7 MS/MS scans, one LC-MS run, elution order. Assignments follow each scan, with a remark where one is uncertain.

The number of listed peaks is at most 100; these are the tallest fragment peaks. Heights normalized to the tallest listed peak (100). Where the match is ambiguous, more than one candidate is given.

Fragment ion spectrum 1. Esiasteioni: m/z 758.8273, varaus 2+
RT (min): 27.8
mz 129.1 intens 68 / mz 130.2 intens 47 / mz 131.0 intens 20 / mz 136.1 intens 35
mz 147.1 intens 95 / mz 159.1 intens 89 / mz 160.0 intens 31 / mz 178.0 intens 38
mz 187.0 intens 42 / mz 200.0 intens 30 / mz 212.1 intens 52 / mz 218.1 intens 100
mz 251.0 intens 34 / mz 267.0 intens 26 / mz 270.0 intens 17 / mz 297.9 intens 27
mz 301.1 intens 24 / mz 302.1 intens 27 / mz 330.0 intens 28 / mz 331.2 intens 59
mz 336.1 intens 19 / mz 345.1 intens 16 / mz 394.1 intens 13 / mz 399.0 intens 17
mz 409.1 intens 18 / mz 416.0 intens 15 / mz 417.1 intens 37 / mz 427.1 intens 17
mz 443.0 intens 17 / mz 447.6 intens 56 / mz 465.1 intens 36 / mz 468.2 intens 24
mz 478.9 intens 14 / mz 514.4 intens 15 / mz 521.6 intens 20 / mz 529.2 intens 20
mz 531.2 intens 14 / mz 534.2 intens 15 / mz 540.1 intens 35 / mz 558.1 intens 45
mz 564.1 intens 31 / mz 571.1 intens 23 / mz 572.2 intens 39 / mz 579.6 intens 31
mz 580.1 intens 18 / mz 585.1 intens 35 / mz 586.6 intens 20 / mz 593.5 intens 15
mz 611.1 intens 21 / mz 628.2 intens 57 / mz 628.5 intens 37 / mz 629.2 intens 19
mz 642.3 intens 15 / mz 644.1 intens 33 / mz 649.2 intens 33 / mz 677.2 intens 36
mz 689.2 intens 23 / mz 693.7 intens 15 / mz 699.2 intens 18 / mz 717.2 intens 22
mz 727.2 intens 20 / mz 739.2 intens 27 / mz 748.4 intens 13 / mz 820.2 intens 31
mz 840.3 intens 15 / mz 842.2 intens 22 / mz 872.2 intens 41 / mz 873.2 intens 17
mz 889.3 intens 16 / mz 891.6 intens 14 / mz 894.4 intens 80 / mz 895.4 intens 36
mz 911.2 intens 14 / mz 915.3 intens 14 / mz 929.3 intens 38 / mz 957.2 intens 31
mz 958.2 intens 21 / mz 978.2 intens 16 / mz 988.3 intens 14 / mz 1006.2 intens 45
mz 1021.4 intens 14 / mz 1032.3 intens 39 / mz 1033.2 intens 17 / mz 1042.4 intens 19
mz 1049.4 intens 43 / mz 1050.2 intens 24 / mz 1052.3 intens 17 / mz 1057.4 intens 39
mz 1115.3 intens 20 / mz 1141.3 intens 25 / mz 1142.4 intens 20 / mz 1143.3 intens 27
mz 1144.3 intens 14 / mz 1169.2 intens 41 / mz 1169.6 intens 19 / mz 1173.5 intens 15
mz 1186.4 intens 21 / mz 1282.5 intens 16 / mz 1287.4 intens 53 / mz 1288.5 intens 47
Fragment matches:
147.1,y1
218.1,y2
331.2,y3
468.2,y4
628.2,y5
894.4,y7
447.6,y7^2
1057.4,y8
529.2,y8^2
1287.4,y10
345.1,b3
889.3,b7
1049.4,b8
1186.4,b9
129.1,y1-H2O
212.1,b2-H2O
136.1,Y immonium
895.4,y7 13C
1050.2,b8 13C
1288.5,y10 13C
Candidate sequences:
  [+43.0058]-SVDDYHEC[+57.0215]HLAK | 85%
  none of these | 15%

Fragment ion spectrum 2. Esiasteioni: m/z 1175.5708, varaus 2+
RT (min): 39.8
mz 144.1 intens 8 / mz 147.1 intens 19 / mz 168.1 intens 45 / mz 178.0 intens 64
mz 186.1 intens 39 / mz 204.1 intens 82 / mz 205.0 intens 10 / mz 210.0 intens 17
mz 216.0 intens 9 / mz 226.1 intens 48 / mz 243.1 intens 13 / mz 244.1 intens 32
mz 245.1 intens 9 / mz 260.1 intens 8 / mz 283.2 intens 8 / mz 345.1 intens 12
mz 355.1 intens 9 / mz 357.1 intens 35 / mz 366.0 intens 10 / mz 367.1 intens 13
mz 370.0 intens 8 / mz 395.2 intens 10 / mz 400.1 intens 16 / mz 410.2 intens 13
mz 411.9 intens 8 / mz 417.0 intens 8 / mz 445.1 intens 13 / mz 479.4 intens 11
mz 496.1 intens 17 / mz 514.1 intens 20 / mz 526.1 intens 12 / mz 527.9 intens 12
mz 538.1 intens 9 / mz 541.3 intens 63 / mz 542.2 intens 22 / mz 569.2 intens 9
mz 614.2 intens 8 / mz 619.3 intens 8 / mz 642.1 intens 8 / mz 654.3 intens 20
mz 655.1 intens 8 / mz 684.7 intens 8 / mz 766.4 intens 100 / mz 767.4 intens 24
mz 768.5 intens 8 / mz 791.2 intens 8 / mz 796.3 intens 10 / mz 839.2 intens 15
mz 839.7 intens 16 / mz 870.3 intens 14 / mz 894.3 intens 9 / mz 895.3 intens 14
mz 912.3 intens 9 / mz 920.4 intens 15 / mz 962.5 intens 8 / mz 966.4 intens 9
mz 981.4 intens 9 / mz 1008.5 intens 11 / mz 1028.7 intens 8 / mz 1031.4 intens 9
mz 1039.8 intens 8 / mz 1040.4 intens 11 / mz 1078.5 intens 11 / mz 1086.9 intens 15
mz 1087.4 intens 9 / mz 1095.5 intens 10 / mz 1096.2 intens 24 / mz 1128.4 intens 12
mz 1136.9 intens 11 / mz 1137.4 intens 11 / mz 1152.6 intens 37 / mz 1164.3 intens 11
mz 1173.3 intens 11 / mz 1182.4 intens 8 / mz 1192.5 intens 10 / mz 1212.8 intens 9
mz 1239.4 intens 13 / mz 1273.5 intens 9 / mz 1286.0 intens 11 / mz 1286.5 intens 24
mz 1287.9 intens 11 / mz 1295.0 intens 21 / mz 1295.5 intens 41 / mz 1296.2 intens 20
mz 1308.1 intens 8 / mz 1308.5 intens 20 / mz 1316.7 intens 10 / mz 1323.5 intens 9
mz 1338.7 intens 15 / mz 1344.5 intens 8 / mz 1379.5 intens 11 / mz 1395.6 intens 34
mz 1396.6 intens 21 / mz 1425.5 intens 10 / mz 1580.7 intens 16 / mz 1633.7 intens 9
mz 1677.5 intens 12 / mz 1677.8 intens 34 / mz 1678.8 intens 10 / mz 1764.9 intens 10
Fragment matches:
147.1,y1
260.1,y2
357.1,y3
541.3,y5
766.4,y7
895.3,y8
1008.5,y9
1095.5,y10
1152.6,y11
1338.7,y13
1395.6,y14
1580.7,y16
791.2,y16^2
1677.8,y17
1764.9,y18
1096.2,y23^2
243.1,y2-NH3
366.0,b4-H2O
367.1,b4-NH3
654.3,b8-H2O
1323.5,b16-H2O
1040.4,a13
542.2,y5 13C
655.1,b8-H2O 13C
767.4,y7 13C
1396.6,y14 13C
1678.8,y17 13C
Candidate sequences:
  ASPQSGGSPGQGGEGSLEPQPSPLK picked at isotope +1 | 99%

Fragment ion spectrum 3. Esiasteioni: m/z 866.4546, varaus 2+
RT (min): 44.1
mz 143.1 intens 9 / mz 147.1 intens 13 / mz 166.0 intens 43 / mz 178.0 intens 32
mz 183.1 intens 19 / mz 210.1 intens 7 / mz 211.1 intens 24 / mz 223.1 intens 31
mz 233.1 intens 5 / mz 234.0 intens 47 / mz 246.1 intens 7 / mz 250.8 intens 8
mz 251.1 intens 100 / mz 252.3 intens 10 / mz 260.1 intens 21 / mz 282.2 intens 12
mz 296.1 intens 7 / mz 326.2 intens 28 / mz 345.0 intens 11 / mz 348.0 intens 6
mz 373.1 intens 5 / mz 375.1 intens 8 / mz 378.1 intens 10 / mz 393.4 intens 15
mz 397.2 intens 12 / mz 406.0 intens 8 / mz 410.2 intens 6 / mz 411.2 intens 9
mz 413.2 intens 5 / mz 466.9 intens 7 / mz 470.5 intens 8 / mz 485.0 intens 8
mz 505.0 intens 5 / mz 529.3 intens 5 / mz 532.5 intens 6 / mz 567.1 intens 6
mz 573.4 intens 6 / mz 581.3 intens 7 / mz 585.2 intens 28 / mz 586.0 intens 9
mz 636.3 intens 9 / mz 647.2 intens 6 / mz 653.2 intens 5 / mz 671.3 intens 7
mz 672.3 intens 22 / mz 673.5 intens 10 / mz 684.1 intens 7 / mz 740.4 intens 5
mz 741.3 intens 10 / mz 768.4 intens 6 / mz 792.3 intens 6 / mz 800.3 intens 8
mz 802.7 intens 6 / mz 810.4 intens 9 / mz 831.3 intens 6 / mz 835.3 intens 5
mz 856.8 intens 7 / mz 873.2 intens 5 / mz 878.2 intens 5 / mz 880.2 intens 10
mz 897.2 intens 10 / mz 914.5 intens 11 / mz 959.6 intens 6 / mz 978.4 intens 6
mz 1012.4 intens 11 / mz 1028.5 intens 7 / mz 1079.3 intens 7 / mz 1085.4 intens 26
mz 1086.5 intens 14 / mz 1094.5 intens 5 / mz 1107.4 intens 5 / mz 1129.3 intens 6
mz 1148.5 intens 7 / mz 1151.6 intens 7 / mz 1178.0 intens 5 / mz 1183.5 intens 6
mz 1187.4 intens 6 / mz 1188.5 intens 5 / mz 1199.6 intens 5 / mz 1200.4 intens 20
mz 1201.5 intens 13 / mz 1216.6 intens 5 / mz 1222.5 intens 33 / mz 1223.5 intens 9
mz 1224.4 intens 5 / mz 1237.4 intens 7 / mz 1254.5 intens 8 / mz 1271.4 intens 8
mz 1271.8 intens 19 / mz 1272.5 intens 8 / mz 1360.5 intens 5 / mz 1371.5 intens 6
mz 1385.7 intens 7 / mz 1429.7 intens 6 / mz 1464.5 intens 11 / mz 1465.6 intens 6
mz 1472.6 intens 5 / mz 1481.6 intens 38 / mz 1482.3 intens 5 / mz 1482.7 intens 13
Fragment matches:
147.1,y1
260.1,y2
375.1,y3
585.2,y5
672.3,y6
914.5,y8
1028.5,y9
1085.4,y10
1200.4,y11
1271.8,y12
636.3,y12^2
1481.6,y14
741.3,y14^2
251.1,b2
348.0,b3
532.5,b5
647.2,b6
1472.6,b14
1183.5,y11-NH3
1254.5,y12-NH3
233.1,b2-H2O
223.1,a2
1216.6,a12
800.3,y7 or b8-H2O
673.5,y6 13C
1086.5,y10 13C
1201.5,y11 13C
Candidate sequences:
  LHPIAN[+0.9840]GNNQSPIDIK | 95%

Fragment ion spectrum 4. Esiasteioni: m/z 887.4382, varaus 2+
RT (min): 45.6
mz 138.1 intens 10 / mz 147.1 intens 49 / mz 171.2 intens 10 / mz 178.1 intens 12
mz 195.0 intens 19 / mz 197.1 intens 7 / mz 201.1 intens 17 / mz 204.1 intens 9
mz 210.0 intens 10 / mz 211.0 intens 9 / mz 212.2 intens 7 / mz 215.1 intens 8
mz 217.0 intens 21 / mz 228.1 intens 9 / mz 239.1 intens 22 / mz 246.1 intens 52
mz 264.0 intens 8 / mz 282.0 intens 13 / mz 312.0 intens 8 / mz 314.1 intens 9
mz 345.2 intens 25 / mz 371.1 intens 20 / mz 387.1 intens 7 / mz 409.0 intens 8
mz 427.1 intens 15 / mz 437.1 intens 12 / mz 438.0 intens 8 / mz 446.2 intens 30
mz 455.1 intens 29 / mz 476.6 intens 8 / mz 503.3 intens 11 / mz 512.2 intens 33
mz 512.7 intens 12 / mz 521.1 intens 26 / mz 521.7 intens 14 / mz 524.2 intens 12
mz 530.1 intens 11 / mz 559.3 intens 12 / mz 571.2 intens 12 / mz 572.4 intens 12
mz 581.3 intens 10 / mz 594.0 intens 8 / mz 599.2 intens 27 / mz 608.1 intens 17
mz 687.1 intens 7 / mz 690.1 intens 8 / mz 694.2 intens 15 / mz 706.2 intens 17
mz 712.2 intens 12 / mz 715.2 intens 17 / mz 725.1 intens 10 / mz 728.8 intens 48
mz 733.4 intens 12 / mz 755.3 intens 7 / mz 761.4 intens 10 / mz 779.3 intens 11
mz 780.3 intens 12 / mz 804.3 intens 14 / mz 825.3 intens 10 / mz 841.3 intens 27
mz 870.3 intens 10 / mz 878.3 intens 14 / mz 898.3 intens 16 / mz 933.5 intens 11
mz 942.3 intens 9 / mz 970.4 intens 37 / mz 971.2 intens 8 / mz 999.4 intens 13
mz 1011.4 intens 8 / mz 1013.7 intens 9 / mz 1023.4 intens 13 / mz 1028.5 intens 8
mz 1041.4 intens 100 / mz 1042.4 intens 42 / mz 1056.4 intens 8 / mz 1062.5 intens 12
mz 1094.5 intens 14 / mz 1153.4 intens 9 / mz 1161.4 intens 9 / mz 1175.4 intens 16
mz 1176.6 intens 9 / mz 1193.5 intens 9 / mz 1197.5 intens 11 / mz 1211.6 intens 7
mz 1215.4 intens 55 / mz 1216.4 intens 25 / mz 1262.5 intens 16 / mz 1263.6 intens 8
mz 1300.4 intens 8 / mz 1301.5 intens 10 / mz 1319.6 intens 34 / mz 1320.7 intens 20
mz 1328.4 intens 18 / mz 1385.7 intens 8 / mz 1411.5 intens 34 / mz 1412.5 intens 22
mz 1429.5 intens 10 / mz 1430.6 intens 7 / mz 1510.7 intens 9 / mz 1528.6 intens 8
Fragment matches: none
Candidate sequences: no confident match

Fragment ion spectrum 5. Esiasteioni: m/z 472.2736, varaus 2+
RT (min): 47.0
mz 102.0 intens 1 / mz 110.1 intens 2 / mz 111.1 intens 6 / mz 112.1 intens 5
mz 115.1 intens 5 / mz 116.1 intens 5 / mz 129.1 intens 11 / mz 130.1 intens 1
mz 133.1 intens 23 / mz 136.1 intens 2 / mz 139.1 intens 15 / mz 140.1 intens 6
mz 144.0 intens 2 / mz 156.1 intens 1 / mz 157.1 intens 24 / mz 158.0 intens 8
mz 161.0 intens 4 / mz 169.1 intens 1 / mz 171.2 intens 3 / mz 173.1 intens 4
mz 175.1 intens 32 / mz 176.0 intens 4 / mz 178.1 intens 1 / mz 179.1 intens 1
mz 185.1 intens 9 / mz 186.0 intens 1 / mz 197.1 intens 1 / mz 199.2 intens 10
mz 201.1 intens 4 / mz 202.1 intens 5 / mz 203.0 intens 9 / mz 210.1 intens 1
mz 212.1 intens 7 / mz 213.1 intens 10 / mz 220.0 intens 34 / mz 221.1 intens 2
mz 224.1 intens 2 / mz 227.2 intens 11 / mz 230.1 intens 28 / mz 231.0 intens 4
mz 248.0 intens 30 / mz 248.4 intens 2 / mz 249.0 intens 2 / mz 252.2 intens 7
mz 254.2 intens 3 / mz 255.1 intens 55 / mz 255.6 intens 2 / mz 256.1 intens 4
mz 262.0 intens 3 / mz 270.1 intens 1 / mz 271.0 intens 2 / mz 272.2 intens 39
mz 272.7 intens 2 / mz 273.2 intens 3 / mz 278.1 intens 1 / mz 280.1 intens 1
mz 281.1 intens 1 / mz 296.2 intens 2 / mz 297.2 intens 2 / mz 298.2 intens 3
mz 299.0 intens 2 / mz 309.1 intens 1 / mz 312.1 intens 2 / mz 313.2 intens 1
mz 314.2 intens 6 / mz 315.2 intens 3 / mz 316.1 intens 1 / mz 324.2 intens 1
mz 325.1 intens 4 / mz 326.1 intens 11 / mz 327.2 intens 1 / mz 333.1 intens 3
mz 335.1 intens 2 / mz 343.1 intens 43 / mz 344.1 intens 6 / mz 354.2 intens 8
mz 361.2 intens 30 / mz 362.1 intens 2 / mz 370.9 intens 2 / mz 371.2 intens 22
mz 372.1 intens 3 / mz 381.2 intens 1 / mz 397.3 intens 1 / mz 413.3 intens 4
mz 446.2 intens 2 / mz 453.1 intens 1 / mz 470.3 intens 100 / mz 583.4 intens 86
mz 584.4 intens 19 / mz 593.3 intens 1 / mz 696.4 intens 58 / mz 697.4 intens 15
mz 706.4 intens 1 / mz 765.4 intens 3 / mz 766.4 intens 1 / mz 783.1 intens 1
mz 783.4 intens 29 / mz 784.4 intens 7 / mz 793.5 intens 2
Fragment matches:
175.1,y1
272.2,y2
371.2,y3
470.3,y4
583.4,y5
696.4,y6
783.4,y7
248.0,b2
361.2,b3
157.1,y1-H2O
254.2,y2-H2O
255.1,y2-NH3
354.2,y3-NH3
765.4,y7-H2O
230.1,b2-H2O
343.1,b3-H2O
133.1,a1
220.0,a2
333.1,a3
362.1,b3 13C
372.1,y3 13C
584.4,y5 13C
697.4,y6 13C
766.4,y7-H2O 13C
784.4,y7 13C
Candidate sequences:
  C[+57.0215]SLIVVPR | 99%

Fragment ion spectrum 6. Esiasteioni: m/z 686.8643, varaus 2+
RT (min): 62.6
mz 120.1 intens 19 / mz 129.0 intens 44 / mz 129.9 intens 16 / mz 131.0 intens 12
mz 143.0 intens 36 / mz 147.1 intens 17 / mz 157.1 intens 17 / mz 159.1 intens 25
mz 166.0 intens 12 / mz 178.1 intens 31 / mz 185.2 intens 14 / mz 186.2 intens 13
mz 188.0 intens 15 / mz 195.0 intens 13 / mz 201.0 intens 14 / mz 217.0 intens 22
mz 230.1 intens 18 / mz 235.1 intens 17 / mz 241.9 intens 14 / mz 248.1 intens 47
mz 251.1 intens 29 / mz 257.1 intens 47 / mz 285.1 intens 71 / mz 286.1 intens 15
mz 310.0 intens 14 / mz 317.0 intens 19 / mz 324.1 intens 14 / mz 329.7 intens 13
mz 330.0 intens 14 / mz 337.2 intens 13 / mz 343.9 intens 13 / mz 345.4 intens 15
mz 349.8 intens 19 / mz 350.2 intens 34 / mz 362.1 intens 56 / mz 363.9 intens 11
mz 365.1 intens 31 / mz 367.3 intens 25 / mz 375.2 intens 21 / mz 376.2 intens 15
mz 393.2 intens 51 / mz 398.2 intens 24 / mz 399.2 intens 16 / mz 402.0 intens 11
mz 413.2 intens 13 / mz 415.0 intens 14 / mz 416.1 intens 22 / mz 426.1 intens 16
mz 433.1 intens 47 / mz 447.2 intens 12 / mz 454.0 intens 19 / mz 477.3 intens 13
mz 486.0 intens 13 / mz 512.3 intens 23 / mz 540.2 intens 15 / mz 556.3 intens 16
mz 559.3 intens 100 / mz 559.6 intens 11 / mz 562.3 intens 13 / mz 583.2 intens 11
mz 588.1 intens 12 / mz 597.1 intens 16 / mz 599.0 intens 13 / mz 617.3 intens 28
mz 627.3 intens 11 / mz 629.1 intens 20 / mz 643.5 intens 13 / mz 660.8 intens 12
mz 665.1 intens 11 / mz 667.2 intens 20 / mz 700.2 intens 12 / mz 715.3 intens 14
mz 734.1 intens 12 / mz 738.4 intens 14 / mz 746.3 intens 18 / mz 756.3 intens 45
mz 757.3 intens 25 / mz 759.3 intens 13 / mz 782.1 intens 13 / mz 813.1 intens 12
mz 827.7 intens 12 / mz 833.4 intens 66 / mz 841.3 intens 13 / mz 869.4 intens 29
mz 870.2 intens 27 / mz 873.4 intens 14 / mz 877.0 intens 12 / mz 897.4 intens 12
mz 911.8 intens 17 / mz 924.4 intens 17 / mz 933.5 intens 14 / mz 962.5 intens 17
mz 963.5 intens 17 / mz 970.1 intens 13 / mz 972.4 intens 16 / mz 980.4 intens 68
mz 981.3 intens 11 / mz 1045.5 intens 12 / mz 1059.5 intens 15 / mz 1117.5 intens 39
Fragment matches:
147.1,y1
248.1,y2
362.1,y3
433.1,y4
617.3,y6
746.3,y7
833.4,y8
980.4,y9
1117.5,y10
559.3,y10^2
143.0,b1
393.2,b3
540.2,b4
627.3,b5
756.3,b6
869.4,b7
129.0,y1-H2O
230.1,y2-H2O
416.1,y4-NH3
962.5,y9-H2O
375.2,b3-H2O
365.1,a3
512.3,a4
120.1,F immonium
757.3,b6 13C
981.3,y9 13C
Candidate sequences:
  [+43.0058]-VLHFSEIAANTK | 90%

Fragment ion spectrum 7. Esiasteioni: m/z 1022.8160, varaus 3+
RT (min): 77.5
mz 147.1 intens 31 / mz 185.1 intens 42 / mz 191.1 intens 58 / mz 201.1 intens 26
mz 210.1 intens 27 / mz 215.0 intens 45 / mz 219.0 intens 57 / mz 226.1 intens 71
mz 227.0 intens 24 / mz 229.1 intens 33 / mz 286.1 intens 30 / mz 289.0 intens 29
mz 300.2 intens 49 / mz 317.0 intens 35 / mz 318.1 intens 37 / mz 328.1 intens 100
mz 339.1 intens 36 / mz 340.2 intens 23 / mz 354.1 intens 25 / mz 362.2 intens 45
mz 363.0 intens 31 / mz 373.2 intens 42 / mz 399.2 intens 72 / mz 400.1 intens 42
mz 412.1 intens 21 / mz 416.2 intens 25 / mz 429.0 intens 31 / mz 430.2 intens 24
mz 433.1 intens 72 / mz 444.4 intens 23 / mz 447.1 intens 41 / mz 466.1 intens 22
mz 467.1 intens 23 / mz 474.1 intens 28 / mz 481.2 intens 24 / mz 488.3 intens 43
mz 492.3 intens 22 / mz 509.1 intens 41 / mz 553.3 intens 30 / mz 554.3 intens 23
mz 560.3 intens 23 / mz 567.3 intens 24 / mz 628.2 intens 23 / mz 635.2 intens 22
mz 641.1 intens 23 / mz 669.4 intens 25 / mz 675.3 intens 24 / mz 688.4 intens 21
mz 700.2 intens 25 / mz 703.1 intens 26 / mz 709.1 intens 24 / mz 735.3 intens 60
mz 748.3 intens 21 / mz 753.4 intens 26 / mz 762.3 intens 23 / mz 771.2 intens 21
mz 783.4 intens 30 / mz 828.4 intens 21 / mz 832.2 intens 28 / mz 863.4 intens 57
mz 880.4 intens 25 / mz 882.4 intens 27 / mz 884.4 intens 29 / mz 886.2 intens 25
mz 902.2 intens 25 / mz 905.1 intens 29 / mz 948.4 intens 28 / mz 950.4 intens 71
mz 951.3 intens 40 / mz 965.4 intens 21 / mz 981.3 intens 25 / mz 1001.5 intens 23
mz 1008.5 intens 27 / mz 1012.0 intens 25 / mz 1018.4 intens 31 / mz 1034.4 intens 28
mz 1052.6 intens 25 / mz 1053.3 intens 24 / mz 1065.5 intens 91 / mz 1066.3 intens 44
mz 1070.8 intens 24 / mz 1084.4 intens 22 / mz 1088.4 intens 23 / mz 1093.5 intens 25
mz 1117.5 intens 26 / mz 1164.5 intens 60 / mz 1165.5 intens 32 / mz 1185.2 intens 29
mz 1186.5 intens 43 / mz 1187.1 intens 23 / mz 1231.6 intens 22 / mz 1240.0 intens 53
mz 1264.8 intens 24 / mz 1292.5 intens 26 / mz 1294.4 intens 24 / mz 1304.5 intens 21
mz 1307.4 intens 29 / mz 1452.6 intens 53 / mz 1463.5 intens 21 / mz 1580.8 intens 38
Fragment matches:
147.1,y1
373.2,y3
488.3,y4
735.3,y6
863.4,y7
950.4,y8
1065.5,y9
1164.5,y10
1292.5,y11
1452.6,y12
215.0,b2
328.1,b3
399.2,b4
884.4,b8
1001.5,b17^2
753.4,b7-H2O
1093.5,b19-H2O^2
300.2,a3
951.3,y8 13C
1066.3,y9 13C
1165.5,y10 13C
Candidate sequences:
  VDIAFPQLGLC[+57.0215]RDQ[+0.9840]C[+57.0215]QVDSQC[+57.0215]SDLLK | 55%
  VDIAFPQLGLC[+57.0215]R[+0.9840]DQC[+57.0215]QVDSQC[+57.0215]SDLLK | 20%
  VDIAFPQ[+0.9840]LGLC[+57.0215]RDQC[+57.0215]QVDSQC[+57.0215]SDLLK | 5%
  VDIAFPQLGLC[+57.0215]RDQC[+57.0215]Q[+0.9840]VDSQC[+57.0215]SDLLK | 5%

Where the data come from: The digestion used trypsin. Spectra were acquired by HCD fragmentation. Fragment tolerance: 0.5 m/z.